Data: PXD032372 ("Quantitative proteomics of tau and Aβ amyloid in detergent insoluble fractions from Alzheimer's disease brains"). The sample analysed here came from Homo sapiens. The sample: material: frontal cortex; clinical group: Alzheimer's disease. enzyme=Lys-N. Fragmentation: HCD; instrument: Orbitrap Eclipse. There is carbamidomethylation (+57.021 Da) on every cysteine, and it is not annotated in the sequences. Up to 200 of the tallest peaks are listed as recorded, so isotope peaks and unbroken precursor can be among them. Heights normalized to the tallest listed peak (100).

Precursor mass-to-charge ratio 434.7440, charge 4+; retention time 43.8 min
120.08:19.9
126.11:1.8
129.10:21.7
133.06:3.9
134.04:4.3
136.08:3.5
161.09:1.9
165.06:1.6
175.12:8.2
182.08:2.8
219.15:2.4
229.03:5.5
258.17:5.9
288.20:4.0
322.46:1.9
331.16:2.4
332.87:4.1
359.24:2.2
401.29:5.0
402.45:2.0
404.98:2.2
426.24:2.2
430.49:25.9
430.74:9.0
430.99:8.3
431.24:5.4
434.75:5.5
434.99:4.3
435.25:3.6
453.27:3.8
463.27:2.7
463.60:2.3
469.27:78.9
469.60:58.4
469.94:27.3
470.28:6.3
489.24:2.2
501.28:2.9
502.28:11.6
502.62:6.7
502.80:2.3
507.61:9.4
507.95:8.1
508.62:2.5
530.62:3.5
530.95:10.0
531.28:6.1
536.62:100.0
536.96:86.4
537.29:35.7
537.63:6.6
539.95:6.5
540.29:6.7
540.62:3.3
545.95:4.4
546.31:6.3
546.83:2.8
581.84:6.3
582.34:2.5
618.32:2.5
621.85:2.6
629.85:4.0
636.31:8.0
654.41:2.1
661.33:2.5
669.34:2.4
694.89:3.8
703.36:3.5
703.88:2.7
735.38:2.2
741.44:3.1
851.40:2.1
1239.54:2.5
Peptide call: KSDSRASVFSNLRIR
Estimated confidence: 99%
Alternatives: -
PTMs: none; Elemental formula: C73H126N26O23; Error: -1.2 ppm; Intensity explained: 71%; Observed mass: 1734.947 Da
Explained peaks: 120.08 = immonium F, 175.12 = y_1, 288.20 = y_2, 331.16 = b_3, 430.49 = p-NH3++++, 430.74 = p-NH3++++ 13C, 430.99 = p-NH3++++ 13C2, 431.24 = p-NH3++++ 13C3, 453.27 = y_7++, 469.27 = y_12+++, 469.60 = y_12+++ 13C, 469.94 = y_12+++ 13C2, 470.28 = y_12+++ 13C3, 502.80 = y_8++, 507.61 = y_13+++, 507.95 = y_13+++ 13C, 536.62 = y_14+++, 536.96 = y_14+++ 13C, 537.29 = y_14+++ 13C2, 581.84 = y_10++, 582.34 = y_10++ 13C, 654.41 = y_5-NH3, 694.89 = y_12-NH3++, 741.44 = y_6-NH3